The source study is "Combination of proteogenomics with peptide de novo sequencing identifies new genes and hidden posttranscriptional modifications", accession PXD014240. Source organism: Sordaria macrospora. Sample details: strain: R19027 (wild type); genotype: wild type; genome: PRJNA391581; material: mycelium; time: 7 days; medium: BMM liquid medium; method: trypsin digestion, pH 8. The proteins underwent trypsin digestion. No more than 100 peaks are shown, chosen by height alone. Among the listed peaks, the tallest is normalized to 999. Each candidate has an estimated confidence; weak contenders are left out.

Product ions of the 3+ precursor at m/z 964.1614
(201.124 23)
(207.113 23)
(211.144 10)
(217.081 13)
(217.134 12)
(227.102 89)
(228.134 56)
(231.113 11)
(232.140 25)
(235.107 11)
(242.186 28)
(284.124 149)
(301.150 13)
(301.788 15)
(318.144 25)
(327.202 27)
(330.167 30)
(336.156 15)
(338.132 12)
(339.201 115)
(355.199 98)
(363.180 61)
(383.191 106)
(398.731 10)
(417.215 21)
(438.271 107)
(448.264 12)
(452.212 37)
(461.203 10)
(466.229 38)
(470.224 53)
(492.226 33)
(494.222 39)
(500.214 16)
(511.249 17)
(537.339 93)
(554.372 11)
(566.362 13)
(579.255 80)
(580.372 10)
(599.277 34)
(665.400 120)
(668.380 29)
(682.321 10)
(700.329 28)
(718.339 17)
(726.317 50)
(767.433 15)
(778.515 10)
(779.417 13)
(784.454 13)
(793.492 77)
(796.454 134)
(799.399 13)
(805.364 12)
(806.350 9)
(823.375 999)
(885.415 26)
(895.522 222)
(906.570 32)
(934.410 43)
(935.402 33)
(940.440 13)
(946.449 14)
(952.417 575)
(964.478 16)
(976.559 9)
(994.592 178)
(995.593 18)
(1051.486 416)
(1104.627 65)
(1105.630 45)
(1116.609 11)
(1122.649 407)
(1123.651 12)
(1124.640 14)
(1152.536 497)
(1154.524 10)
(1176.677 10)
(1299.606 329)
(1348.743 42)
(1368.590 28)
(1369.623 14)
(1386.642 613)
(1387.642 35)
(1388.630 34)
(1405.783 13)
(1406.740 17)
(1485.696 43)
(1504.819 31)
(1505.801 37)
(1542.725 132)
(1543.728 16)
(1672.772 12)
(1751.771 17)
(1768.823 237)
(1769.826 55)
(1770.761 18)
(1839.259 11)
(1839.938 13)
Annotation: 201.124: int(TV) | 207.113: int(SF-CO) | 211.144: int(PL) | 217.081: b2 | 227.102: int(PE) | 228.134: int(QV) | 232.140: y2 | 235.107: int(SF) | 242.186: int(LK) | 284.124: int(PEG) | 318.144: int(SFT-H2O) | 327.202: int(QVV) | 330.167: b3 | 336.156: int(SFT) | 339.201: int(PLQ) | 363.180: y3 | 383.191: int(PEGV) | 398.731: b7++ | 438.271: int(PLQV) | 448.264: b8++ | 461.203: int(EPFS) | 470.224: int(PEGVS) | 492.226: y4 | 537.339: int(PLQVV) | 579.255: y5 | 665.400: int(PLQVVQ) | 726.317: y6 | 796.454: b7 | 805.364: y7-H2O | 806.350: y7-NH3 | 823.375: y7 | 895.522: b8 | 934.410: y8-H2O | 952.417: y8 | 994.592: b9 | 995.593: b9 isotope | 1051.486: y9 | 1122.649: b10 | 1123.651: b10 isotope | 1152.536: y10 | 1299.606: y11 | 1348.743: b12 | 1386.642: y12 | 1387.642: y12 isotope | 1485.696: y13 | 1542.725: y14 | 1543.728: y14 isotope | 1768.823: y16 | 1769.826: y16 isotope
Best match: TDLKPLQVVQPEGVSFTVEPFSEMGR
Assignment confidence: 99%
Modified residues: none | Calculated monoisotopic mass: 2889.4582 Da | Share of listed intensity explained: 85% | Protein match: Amine oxidase (SMACR_08598, A0A8S8ZVK4) | Residues: 274-299 | Precursor neutral mass: 2889.462 Da